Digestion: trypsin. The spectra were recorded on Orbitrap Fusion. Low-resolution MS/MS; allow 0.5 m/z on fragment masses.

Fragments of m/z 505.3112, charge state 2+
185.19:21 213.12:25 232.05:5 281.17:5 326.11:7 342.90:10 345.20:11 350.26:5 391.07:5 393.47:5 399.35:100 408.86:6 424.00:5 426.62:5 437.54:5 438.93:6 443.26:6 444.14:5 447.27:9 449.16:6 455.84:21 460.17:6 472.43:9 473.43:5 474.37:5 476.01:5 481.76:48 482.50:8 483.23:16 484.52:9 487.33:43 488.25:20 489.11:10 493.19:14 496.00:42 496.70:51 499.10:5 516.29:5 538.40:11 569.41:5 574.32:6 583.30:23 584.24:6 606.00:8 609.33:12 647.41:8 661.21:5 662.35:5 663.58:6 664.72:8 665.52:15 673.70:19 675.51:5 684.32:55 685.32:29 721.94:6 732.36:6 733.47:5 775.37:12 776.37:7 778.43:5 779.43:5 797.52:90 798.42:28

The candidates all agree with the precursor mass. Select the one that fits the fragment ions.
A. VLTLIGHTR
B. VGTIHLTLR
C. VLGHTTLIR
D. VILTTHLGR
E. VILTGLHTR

(D)
Matched ions (b and y): 5 for A, 2 for B, 6 for C, 13 for D and 9 for E.

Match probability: 99%
Annotation:
232.05 y2
345.20 y3
583.30 y5
684.32 y6
342.90 y6++
797.52 y7
399.35 y7++
455.84 y8++
213.12 b2
665.52 b6
778.43 b7
779.43 y7-H2O
647.41 b6-H2O
185.19 a2
496.70 precursor-H2O++
584.24 y5 M+1
685.32 y6 M+1
798.42 y7 M+1